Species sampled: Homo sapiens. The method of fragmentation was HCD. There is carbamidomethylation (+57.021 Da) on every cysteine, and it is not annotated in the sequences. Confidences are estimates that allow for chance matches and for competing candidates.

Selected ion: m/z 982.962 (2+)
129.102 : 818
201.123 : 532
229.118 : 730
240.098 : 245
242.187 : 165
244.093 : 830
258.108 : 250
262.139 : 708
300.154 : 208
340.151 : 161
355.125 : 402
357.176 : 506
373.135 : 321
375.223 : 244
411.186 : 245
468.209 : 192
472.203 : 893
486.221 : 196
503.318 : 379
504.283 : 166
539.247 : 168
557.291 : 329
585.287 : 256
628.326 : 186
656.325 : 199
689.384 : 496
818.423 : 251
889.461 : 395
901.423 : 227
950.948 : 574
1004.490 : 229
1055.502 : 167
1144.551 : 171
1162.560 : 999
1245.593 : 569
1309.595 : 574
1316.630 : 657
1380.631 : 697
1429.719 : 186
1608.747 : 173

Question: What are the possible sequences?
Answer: VEQDLAM(+15.99)GTDAEGEKIKD [high]

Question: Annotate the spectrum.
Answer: a2 201.123 | b2 229.118 | internal-EQ-H2O 240.098 | internal-KI 242.187 | internal-QD 244.093 | internal-EQ 258.108 | y2 262.139 | internal-DLA 300.154 | b3-NH3 340.151 | internal-EQD-H2O 355.125 | b3 357.176 | internal-EQD 373.135 | y3 375.223 | b4 472.203 | internal-EQDL 486.221 | y4 503.318 | a5 557.291 | b5 585.287 | a6 628.326 | b6 656.325 | y6 689.384 | y7 818.423 | y8 889.461 | y9 1004.490 | y11-H2O 1144.551 | y11 1162.560 | y12-CH4SO 1245.593 | y12 1309.595 | y13-CH4SO 1316.630 | y13 1380.631 | y14-CH4SO 1429.719 | y15 1608.747